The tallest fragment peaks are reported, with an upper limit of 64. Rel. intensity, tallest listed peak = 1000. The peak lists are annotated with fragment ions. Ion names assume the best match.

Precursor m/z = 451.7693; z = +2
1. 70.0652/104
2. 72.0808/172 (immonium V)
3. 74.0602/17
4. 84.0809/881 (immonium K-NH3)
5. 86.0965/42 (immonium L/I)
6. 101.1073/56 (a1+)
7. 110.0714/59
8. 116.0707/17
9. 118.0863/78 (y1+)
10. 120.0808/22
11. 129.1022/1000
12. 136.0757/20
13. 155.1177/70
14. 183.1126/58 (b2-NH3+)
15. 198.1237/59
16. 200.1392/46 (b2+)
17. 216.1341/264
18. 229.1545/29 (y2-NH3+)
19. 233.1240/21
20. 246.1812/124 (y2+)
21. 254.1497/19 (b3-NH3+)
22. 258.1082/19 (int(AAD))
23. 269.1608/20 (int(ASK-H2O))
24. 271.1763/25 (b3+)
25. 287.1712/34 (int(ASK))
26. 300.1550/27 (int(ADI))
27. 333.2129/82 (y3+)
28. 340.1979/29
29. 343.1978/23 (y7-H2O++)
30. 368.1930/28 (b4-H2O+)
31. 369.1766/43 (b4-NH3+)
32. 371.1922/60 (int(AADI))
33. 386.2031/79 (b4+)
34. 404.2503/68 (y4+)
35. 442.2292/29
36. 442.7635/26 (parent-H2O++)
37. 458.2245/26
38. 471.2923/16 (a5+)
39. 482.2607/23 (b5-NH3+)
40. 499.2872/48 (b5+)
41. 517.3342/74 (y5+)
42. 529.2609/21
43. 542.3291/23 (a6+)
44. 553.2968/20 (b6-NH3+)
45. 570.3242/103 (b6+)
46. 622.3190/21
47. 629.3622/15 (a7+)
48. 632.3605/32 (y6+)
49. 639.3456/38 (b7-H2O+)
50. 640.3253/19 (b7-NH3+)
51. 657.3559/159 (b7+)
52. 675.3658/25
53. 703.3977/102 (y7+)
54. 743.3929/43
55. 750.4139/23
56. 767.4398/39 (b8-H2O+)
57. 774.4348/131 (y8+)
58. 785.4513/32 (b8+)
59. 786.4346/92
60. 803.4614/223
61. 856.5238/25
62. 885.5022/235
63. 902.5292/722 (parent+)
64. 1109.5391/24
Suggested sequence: KAADIASKV (prob. 0.99)
Elemental formula: C39H71N11O13 | Calculated mass: 901.5233 Da | Intensity explained: 60% | Bonds covered: 8 of 8 | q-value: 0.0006 | Protein match: Probable bifunctional dTTP/UTP pyrophosphatase/methyltransferase protein (ASMTL, O95671) | Position in protein: 320-328 | Observed mass: 901.524 Da | Residues the ladder does not order: none

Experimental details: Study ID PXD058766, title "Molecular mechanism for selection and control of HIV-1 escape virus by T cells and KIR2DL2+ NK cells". The study's record names Homo sapiens and Human immunodeficiency virus 1. Sample details: strain: CD4.221-C*12:02; material: B lymphoblastoid cells; treatment: HIV-1 NL4-3 PolV472A infection; genotype: virus Pol V472A mutant; time: 3 days post infection; extract: HLA class I peptides (W6/32 immunoprecipitation); fraction: odd fraction pool. Enzyme field: none; sample not digested. The measurements were made on Q Exactive HF.